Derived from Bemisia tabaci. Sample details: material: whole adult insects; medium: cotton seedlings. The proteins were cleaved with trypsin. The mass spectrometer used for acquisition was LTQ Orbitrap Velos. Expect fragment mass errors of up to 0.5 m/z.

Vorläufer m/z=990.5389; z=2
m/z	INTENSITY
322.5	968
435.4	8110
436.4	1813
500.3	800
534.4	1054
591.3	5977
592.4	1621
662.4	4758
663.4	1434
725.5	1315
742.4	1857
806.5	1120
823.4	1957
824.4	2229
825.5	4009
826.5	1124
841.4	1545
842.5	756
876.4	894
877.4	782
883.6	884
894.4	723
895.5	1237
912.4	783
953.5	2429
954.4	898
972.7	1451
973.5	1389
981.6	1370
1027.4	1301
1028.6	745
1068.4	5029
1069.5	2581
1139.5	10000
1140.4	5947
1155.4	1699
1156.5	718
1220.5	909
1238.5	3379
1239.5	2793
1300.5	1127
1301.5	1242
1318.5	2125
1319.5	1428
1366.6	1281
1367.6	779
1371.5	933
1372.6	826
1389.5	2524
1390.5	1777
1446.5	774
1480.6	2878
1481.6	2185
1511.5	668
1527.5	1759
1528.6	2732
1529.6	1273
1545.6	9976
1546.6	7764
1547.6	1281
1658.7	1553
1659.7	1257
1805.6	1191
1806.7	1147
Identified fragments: 435.4 is y3 +LFR, 534.4 is y4 +V, 591.3 is y5 +G, 662.4 is y6 +A, 825.5 is y7 +Y, 953.5 is y8 +Q, 1068.4 is y9 +D, 1139.5 is y10 +A, 1238.5 is y11 +V, 1366.6 is y12 +Q, 1480.6 is y13 +N, 883.6 is y16^2 +TAL, 500.3 is b5, 742.4 is b7 +NQ, 841.4 is b8 +V, 912.4 is b9 +A, 1027.4 is b10 +D, 1155.4 is b11 +Q, 1318.5 is b12 +Y, 1389.5 is b13 +A, 1446.5 is b14 +G, 1545.6 is b15 +V, 1658.7 is b16 +L, 1805.6 is b17 +F, 1220.5 is y11-18, 725.5 is b7-17, 823.4 is b8-18, 824.4 is b8-17, 894.4 is b9-18, 895.5 is b9-17, 1300.5 is b12-18, 1301.5 is b12-17, 1371.5 is b13-18, 1528.6 is b15-17, 981.6 is p-18^2, 436.4 is y3 isotope, 592.4 is y5 isotope, 663.4 is y6 isotope, 826.5 is y7 isotope, 842.5 is b8 isotope, 954.4 is y8 isotope, 1028.6 is b10 isotope, 1069.5 is y9 isotope, 1140.4 is y10 isotope, 1156.5 is b11 isotope, 1239.5 is y11 isotope, 1319.5 is b12 isotope, 1367.6 is y12 isotope, 1390.5 is b13 isotope, 1481.6 is y13 isotope, 1529.6 is b15-17 isotope, 1546.6 is b15 isotope, 1659.7 is b16 isotope, 1806.7 is b17 isotope
Top hit: TLTALNQVADQYAGVLFR (highly likely, 90%)
Mods: none; Theoretical neutral mass: 1979.0476 Da; Precursor mass error: +7.9 ppm; Intensity explained: 92%; Bonds covered: 14 of 17; Neutral mass: 1979.063 Da; Residues the ladder does not order: T1-L2, T3-L5